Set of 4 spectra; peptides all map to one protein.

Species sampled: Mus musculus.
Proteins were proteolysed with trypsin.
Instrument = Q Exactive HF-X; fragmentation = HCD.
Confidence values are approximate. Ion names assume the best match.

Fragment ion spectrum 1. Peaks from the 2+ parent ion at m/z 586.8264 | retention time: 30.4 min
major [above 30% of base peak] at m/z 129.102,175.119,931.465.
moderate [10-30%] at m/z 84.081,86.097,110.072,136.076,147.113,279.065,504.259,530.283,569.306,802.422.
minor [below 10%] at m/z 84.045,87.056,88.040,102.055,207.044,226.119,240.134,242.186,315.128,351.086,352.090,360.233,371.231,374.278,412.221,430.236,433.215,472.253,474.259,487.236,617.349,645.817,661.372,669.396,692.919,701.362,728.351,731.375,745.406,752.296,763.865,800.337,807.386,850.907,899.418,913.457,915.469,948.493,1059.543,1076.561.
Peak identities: 84.045 (imm. E-18), 84.081 (imm. K-17), 86.097 (imm. L/I), 102.055 (imm. E), 175.119 (y1), 242.186 (b2), 315.128 (internal EGQ), 371.231 (b3), 487.236 (y4-17), 504.259 (y4), 530.283 (y9^2), 617.349 (y5), 669.396 (b6), 745.406 (y6), 802.422 (y7), 913.457 (y8-18), 931.465 (y8)
Candidate: LKEGQIPMTR
Reliability: 99%

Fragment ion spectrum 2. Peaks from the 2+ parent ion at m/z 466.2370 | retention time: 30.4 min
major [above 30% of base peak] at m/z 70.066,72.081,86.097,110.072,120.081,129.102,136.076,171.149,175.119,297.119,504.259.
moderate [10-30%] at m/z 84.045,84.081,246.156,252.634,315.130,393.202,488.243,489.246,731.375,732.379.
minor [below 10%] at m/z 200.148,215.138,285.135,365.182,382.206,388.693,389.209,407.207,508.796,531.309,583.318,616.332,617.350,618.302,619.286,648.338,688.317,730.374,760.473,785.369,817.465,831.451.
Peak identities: 70.066 (imm. P), 84.045 (imm. E-18), 86.097 (imm. L/I), 175.119 (y1), 252.634 (y4^2), 297.119 (b3-18), 315.130 (b3), 393.202 (y7-17^2), 407.207 (y3), 504.259 (y4), 617.350 (y5)
Candidate: EGQIPMTR
Reliability: 95%

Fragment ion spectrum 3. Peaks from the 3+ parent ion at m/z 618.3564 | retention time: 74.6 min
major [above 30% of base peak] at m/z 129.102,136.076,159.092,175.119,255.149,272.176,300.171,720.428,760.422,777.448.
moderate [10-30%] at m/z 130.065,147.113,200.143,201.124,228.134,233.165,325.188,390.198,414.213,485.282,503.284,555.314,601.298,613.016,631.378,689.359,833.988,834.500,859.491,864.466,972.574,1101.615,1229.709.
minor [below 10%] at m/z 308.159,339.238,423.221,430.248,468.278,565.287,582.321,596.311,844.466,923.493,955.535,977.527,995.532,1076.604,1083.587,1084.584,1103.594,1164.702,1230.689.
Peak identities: 129.102 (y1-18), 147.113 (y1), 159.092 (imm. W), 228.134 (internal LN), 272.176 (a2), 300.171 (b2), 325.188 (internal LNP), 339.238 (internal PLK), 390.198 (y3), 414.213 (b3), 430.248 (y7^2), 468.278 (internal PLKE), 503.284 (y4), 631.378 (y5), 720.428 (y12^2), 760.422 (y6), 777.448 (y13^2), 833.988 (y14^2), 859.491 (y7), 864.466 (b7-17), 972.574 (y8), 1084.584 (y9-17), 1101.615 (y9), 1229.709 (y10)
Candidate: WLNPLKELVEKINEK
Reliability: 99%

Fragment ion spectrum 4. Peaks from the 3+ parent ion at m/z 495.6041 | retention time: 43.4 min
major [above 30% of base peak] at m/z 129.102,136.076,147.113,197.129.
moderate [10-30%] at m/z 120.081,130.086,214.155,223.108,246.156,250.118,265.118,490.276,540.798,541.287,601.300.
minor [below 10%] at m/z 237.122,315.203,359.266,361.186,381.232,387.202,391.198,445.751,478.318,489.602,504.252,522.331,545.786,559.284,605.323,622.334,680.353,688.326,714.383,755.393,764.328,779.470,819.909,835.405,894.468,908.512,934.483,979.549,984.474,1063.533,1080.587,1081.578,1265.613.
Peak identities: 129.102 (y1-18), 130.086 (y1-17), 136.076 (imm. Y), 147.113 (y1), 214.155 (a2), 237.122 (internal YT-28), 265.118 (internal YT), 359.266 (y3), 381.232 (y6-18^2), 387.202 (b3-18), 445.751 (y7-18^2), 489.602 (precursor-18^3), 490.276 (y8^2), 522.331 (y4), 540.798 (y9^2), 559.284 (b5-18), 622.334 (y10^2), 688.326 (b6-18), 779.470 (y6), 908.512 (y7), 979.549 (y8), 1080.587 (y9)
Candidate: QIYTAEEKYVLK
Reliability: 99%

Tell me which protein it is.
Structural maintenance of chromosomes protein 5 (Smc5, Q8CG46).

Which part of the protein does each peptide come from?
LKEGQIPMTR (299-308), EGQIPMTR (301-308), QIYTAEEKYVLK (611-622), WLNPLKELVEKINEK (928-942).

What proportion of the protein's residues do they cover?
Sequence coverage: 37/1101 residues, 3%.